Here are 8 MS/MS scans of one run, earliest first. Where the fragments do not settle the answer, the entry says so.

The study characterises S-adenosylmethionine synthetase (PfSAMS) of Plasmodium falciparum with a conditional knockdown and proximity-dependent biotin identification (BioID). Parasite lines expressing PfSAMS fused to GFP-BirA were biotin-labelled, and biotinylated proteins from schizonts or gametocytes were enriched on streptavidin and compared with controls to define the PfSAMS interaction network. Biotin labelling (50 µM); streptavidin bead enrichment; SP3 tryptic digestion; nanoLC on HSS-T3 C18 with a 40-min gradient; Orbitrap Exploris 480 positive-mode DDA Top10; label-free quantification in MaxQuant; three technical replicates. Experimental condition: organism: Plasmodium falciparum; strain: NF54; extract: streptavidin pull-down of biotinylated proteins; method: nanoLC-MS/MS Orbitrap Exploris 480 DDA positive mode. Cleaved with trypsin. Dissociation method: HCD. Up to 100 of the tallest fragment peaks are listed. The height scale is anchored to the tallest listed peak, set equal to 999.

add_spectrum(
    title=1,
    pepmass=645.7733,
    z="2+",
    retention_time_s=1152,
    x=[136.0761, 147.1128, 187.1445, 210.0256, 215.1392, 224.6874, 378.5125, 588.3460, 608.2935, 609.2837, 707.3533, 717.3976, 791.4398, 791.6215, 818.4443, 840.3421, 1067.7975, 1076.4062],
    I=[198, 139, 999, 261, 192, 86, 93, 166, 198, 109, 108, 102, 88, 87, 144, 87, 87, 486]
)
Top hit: TIC(cam)TM(ox)DEYNK
Probability correct: 45%
Alternatives: anything else 55%
Explained peaks: 136.0761 = imm Y, 147.1128 = y(1), 187.1445 = a(2), 215.1392 = b(2), 1076.4062 = y(8)

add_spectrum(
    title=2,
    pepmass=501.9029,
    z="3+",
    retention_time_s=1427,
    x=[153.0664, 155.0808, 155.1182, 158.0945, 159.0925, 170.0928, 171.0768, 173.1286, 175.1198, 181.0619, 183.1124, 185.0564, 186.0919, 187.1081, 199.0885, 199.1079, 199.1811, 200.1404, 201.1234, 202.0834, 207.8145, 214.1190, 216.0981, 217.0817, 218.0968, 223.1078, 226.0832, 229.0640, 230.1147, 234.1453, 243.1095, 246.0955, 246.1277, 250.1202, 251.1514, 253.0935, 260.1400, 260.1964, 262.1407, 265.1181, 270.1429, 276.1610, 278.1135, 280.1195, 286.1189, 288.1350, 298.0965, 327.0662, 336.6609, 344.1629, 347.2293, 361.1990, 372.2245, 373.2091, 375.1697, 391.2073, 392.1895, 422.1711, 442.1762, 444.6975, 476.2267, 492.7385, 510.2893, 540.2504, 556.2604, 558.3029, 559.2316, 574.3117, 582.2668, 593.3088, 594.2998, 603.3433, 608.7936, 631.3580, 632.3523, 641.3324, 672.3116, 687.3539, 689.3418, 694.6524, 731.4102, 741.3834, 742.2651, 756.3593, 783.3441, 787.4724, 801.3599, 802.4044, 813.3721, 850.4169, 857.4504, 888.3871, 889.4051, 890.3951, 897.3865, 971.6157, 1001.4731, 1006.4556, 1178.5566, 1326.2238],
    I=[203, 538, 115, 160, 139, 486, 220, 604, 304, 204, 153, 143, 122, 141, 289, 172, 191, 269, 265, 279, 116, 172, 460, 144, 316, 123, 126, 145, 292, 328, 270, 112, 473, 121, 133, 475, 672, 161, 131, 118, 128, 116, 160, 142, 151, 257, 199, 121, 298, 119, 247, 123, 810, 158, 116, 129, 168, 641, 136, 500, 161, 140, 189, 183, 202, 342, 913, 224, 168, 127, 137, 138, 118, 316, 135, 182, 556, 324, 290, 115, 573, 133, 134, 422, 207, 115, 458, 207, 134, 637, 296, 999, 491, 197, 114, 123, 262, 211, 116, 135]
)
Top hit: not identified

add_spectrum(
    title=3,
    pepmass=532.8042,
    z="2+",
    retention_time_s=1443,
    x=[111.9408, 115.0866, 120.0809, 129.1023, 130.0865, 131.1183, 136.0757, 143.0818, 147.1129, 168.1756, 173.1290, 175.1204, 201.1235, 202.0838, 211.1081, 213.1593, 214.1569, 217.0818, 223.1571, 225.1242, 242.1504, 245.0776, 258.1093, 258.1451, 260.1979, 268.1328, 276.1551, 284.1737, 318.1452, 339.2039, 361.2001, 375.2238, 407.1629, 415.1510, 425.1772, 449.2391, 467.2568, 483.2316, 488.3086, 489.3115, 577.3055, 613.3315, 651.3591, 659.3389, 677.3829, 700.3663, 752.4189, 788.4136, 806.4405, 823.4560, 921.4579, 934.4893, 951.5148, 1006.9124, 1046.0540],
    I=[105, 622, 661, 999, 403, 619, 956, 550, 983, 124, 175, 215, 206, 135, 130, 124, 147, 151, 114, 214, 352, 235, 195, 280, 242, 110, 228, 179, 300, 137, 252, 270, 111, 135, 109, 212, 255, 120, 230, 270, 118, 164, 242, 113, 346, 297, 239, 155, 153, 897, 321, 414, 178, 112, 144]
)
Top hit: no confident match

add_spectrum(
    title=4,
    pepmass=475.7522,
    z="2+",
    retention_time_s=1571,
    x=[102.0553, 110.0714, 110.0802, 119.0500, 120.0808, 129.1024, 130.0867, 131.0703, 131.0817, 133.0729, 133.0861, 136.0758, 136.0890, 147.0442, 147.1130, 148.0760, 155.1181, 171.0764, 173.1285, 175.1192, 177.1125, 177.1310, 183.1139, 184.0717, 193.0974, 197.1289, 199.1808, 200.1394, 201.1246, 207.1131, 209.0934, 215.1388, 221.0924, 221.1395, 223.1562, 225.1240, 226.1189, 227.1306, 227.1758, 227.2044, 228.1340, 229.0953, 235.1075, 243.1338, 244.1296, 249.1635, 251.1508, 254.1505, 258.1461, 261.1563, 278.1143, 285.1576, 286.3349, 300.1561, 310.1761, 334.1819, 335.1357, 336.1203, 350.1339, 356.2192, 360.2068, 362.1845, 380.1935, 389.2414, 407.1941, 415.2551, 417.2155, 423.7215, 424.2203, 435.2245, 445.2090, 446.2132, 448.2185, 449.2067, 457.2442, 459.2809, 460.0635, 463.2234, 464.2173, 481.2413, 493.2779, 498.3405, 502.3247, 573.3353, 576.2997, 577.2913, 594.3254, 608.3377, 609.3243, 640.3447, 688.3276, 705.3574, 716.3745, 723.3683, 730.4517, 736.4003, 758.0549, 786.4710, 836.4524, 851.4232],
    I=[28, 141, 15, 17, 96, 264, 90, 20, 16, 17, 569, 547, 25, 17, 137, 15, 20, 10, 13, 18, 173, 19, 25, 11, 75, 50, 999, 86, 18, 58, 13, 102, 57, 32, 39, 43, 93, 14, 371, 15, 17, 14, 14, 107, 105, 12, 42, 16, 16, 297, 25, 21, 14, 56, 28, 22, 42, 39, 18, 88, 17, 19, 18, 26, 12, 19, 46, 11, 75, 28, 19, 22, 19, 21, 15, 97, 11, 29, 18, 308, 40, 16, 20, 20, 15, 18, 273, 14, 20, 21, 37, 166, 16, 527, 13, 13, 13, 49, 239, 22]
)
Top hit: FSDLLNNK
Probability correct: 70%
Alternatives: anything else 30%
Explained peaks: 120.0808 = imm F, 129.1024 = y(1)-H2O, 130.0867 = y(1)-NH3, 147.1130 = y(1), 207.1131 = a(2), 235.1075 = b(2), 244.1296 = y(2)-NH3, 261.1563 = y(2), 350.1339 = b(3), 435.2245 = a(4), 445.2090 = b(4)-H2O, 463.2234 = b(4), 576.2997 = b(5)
Apparently also in the isolation window: HLEIFYK (2+, m/z 475.26): 251.1508 = b(2), 310.1761 = y(2), 380.1935 = b(3), 457.2442 = y(3), 493.2779 = b(4), 640.3447 = b(5)

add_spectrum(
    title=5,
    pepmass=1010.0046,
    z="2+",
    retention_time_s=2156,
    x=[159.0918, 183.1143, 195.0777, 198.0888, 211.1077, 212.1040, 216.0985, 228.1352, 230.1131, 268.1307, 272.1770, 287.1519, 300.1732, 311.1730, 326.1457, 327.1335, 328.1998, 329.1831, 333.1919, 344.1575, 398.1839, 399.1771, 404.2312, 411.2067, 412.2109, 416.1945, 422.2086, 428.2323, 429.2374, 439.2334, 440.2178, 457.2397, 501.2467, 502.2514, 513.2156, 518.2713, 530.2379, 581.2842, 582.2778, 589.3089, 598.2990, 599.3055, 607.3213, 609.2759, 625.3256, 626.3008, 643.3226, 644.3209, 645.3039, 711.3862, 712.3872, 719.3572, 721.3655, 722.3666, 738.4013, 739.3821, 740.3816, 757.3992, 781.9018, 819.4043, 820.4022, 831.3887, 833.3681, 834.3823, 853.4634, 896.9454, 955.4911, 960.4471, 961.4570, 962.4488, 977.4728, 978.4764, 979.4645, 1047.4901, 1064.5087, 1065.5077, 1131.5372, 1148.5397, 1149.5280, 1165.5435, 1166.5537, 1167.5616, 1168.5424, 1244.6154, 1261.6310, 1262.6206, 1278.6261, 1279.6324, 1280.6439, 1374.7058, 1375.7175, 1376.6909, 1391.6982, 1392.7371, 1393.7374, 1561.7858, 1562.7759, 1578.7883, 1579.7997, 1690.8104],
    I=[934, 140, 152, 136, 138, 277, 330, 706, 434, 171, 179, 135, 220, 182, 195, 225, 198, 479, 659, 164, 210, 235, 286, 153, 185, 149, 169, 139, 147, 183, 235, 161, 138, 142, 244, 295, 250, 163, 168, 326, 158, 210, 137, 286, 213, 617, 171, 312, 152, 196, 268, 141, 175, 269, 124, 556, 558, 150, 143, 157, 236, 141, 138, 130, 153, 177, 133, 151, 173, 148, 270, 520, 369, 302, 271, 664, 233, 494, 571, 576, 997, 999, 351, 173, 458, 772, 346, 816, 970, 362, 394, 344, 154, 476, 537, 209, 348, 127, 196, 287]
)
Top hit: unidentified

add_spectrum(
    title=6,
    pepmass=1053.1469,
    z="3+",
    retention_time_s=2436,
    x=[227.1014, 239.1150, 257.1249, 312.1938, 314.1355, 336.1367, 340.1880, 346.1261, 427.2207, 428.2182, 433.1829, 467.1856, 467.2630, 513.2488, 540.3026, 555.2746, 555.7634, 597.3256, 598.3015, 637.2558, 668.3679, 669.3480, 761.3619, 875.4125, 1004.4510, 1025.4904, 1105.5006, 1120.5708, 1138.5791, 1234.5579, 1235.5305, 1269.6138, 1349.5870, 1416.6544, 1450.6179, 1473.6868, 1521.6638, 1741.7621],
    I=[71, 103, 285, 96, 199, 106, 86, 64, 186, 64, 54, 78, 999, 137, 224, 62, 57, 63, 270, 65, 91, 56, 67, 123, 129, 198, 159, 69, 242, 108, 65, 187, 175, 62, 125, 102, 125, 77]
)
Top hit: unassigned

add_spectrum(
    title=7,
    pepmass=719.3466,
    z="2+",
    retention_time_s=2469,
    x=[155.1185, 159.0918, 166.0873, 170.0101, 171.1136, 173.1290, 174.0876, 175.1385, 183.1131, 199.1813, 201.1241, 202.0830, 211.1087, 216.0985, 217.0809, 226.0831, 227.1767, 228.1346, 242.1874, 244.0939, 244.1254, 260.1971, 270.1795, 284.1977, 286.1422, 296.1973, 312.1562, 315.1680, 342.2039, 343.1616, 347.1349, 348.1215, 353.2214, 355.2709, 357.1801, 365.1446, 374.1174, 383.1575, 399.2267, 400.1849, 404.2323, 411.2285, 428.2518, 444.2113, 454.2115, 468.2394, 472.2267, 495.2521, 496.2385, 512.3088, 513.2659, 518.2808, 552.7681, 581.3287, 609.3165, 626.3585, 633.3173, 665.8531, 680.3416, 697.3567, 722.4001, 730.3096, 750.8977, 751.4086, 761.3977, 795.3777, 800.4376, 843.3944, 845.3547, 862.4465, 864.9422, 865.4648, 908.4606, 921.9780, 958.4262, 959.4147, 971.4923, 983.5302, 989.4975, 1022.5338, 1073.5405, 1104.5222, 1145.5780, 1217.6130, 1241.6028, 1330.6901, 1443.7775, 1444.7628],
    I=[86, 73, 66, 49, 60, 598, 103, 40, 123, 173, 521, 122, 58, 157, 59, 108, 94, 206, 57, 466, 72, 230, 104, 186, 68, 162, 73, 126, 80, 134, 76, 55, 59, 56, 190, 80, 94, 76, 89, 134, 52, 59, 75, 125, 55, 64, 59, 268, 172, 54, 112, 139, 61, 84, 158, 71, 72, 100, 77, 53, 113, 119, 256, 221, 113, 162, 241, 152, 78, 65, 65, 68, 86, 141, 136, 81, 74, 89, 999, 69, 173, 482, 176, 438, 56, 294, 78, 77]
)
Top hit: no confident match
A peptide near this m/z would explain some peaks: LSINEVGLLIDPMKDEELK (3+, m/z 719.39): 201.1241 = b(2), 260.1971 = y(2), 428.2518 = b(4), 518.2808 = y(4), 989.4975 = y(8), 1104.5222 = y(9), 1217.6130 = y(10), 1330.6901 = y(11), 1443.7775 = y(12)

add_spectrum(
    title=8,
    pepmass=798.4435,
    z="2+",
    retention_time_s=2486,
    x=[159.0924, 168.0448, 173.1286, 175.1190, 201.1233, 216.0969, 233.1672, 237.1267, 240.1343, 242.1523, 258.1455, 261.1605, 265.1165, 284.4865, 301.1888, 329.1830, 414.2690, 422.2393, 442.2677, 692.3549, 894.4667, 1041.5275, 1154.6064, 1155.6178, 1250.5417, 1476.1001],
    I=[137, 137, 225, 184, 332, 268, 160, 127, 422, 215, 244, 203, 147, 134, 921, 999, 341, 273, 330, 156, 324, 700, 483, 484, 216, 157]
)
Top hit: none found